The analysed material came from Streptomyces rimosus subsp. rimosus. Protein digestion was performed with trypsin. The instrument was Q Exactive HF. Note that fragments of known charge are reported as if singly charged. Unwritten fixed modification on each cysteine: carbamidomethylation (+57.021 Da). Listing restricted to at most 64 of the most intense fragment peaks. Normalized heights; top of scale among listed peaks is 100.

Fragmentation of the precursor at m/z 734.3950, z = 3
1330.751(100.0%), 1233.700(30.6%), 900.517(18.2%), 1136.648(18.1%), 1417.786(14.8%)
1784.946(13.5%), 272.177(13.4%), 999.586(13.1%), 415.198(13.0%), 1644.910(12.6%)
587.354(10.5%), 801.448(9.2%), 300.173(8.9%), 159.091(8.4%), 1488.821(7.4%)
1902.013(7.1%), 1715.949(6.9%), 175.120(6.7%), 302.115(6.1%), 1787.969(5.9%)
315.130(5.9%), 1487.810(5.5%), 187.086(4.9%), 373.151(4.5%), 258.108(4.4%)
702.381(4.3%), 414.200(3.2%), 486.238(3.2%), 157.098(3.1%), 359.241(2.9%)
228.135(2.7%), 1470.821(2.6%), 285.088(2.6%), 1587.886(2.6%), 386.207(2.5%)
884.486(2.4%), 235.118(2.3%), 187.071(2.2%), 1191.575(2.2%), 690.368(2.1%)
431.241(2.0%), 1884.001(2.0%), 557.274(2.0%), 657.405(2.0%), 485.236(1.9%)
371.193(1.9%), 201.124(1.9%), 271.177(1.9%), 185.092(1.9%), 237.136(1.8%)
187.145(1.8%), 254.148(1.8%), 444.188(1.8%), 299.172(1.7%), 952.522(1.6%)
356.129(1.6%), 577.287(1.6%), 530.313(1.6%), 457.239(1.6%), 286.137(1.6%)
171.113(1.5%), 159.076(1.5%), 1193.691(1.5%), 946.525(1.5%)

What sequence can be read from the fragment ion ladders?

For the precursor at m/z 734.3950 in charge state 3+, the neutral mass is 2200.163 Da.

For the y series, read from the C-terminus and start from water plus a proton (19.018):
y1 175.120: +156.102 = R
y3 359.241: +184.121 = a gap that may be A + L/I (this step gives no order)
y5 587.354: +228.113 = a gap that may be D + L/I, or E + V, or M + P (this step gives no order)
y6 702.381: +115.027 = D
y7 801.448: +99.067 = V
y8 900.517: +99.069 = V
y9 999.586: +99.069 = V
y10 1136.648: +137.062 = H
y11 1233.700: +97.052 = P
y12 1330.751: +97.051 = P
y13 1417.786: +87.035 = S
y14 1488.821: +71.035 = A
y15 1587.886: +99.065 = V
y16 1644.910: +57.024 = G
y17 1715.949: +71.039 = A
y? 1902.013: +186.064 = a gap that may be W, or A + D, or E + G (this step gives no order)
The whole peptide (MH+) lies 299.16 above the last y ion, matching a gap that may be L/I + W (this step gives no order)

b series (read from the N-terminus; start 1.007, a proton):
b2 300.173: +299.166 = a gap that may be L/I + W (this step gives no order)
b3 415.198: +115.025 = D
b4 486.238: +71.040 = A
b5 557.274: +71.036 = A

Combined: [gap 299.166]DAAGVASPPHVVVD[gap 228.113][gap 184.121]R. These steps give only the mass of each gap.

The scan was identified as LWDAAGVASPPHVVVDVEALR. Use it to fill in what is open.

Gap 299.166 -> LW (299.163)
Gap 228.113 -> VE (228.111)
Gap 184.121 -> AL (184.121)
Its calculated mass is 2200.164 Da, and the precursor gives 2200.163.

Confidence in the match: 99%
Annotated peaks:
157.10 → int(GV)
159.08 → int(AS)
159.09 → W immonium
171.11 → int(VA)
175.12 → y1
185.09 → int(SP)
187.07 → int(DA)
228.14 → int(AGV)
235.12 → int(PH)
237.14 → int(HV)
258.11 → int(DAA)
271.18 → y2-17
272.18 → a2
299.17 → int(AAGV)
300.17 → b2
302.12 → int(WD)
315.13 → int(DAAG)
359.24 → y3
373.15 → int(WDA)
415.20 → b3
431.24 → int(PPHV)
444.19 → int(WDAA)
486.24 → b4
530.31 → int(PPHVV)
557.27 → b5
587.35 → y5
702.38 → y6
801.45 → y7
900.52 → y8
999.59 → y9
1136.65 → y10
1233.70 → y11
1330.75 → y12
1417.79 → y13
1470.82 → y14-18
1488.82 → y14
1587.89 → y15
1644.91 → y16
1715.95 → y17
1884.00 → y19-18
1902.01 → y19